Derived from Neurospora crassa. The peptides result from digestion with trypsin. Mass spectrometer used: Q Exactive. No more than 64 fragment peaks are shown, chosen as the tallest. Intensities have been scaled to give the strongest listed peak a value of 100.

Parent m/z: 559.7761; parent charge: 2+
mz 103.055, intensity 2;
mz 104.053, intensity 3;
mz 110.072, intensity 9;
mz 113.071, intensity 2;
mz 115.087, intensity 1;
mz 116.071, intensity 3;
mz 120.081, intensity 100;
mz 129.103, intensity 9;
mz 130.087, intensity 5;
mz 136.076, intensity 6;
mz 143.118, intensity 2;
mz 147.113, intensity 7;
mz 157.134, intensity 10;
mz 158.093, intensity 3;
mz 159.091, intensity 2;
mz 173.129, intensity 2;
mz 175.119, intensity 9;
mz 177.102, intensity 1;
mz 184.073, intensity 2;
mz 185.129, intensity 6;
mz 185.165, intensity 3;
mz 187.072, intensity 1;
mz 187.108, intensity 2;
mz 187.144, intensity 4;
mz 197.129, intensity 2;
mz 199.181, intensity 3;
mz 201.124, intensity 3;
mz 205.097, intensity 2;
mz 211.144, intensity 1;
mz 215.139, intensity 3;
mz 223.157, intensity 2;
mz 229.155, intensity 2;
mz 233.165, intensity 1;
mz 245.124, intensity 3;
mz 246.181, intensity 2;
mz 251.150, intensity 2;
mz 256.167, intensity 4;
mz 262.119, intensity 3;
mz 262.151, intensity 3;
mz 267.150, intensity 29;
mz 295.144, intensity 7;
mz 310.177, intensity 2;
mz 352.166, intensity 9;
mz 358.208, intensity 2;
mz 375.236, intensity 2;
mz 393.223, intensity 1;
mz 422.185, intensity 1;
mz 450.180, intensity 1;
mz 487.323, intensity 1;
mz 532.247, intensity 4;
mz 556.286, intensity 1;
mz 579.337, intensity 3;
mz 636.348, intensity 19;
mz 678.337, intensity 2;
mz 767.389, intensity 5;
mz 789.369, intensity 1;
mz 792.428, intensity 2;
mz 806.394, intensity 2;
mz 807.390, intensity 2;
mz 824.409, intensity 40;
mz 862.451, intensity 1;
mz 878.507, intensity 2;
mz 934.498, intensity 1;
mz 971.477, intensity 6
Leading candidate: FFGMGGFLSR
Estimated probability: 99%
Theoretical neutral mass: 1117.5379 Da
Intensity explained: 67%
Bond coverage: 7 of 9
Organism: Neurospora crassa
Measured neutral mass: 1117.538 Da
Order taken from the database: G5-F7
What each peak is:
104.05: immonium M
120.08: immonium F
158.09: y1-NH3
173.13: int. LS-CO
175.12: y1
177.10: int. FG-CO
201.12: int. LS
205.10: int. FG
245.12: y2-NH3
262.12: int. GGF
262.15: y2
267.15: a2
295.14: b2
352.17: b3
358.21: y3-NH3
375.24: y3
636.35: y6
767.39: y7
806.39: y8-H2O
807.39: y8-NH3
824.41: y8
971.48: y9